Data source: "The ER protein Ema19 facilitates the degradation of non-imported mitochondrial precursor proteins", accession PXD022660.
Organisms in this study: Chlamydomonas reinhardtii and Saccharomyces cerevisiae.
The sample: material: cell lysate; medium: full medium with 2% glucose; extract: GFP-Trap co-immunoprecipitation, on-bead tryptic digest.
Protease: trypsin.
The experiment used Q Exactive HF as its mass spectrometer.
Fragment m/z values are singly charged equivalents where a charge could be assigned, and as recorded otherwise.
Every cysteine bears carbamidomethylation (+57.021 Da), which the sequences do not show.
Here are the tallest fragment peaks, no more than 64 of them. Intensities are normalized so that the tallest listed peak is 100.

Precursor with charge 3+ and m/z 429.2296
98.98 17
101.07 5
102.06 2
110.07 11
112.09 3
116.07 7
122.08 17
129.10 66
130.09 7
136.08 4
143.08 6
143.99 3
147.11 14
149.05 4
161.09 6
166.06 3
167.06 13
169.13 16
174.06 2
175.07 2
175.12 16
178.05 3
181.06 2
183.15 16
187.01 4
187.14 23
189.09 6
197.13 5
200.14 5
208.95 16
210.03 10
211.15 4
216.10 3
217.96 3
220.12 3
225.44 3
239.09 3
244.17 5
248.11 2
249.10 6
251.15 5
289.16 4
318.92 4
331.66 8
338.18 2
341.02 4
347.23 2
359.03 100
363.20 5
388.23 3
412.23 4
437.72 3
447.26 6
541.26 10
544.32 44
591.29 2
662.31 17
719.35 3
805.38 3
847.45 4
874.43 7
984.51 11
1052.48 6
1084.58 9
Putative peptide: STIHKQEDSIK
Posterior probability: 0.90
Alternative assignments: none in contention
Mods: none
Molecular formula: C54H92N16O20
Calculated monoisotopic mass: 1284.6674 Da
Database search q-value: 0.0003
Protein: Intracellular protein transport protein USO1 (USO1, P25386)
Organism: Saccharomyces cerevisiae
Neutral mass: 1284.667 Da
Matched peaks: {"y1-H2O": 129.10, "y1": 147.11, "y8": 984.51, "Imm-H": 110.07, "y1-NH3": 130.09, "a2": 161.09, "b2": 189.09, "Imm-Q": 101.07, "y7": 847.45, "y6": 719.35, "b4 2+": 220.12, "Imm-E": 102.06, "y5": 591.29, "y3": 347.23}